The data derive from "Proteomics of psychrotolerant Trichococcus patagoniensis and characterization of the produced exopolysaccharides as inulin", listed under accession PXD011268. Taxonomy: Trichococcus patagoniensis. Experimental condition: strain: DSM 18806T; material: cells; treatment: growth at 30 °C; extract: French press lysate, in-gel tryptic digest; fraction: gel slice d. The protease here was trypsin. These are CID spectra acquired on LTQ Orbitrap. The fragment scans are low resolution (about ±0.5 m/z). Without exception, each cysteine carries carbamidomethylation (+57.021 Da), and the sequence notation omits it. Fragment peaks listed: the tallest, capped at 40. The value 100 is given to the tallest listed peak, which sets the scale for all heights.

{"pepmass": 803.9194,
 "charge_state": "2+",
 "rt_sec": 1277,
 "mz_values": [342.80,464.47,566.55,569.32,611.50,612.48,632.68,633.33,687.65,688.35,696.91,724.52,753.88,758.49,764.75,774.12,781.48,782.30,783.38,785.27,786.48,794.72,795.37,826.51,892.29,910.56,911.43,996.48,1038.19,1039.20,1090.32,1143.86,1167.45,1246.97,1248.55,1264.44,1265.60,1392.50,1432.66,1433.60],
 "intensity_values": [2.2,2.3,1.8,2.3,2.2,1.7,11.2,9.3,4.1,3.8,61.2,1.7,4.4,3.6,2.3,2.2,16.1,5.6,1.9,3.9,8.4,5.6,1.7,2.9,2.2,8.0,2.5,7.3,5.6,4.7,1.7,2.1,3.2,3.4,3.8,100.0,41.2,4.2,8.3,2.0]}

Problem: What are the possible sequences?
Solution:
1. TLKPEKEGLFCER, 99%

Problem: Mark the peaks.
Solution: 781.48: y6 | 1167.45: y9 | 1264.44: y10 | 632.68: y10++ | 1392.50: y11 | 696.91: y11++ | 569.32: b5 | 826.51: b7 | 996.48: b9 | 1432.66: b12 | 892.29: y7-H2O | 782.30: y6 M+1 | 1265.60: y10 M+1 | 1433.60: b12 M+1

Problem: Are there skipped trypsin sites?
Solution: Missed cleavages: 1; C-terminal to K6.

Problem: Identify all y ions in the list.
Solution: y6, y9, y10 and y11.

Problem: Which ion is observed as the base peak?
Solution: The peak at m/z 1264.44 is assigned to y10, which represents the last 10 residues (PEKEGLFCER), charge 1+.

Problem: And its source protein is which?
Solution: DNA-directed RNA polymerase subunit beta' (rpoC, A0A2T5IJC0), residues 38 to 50.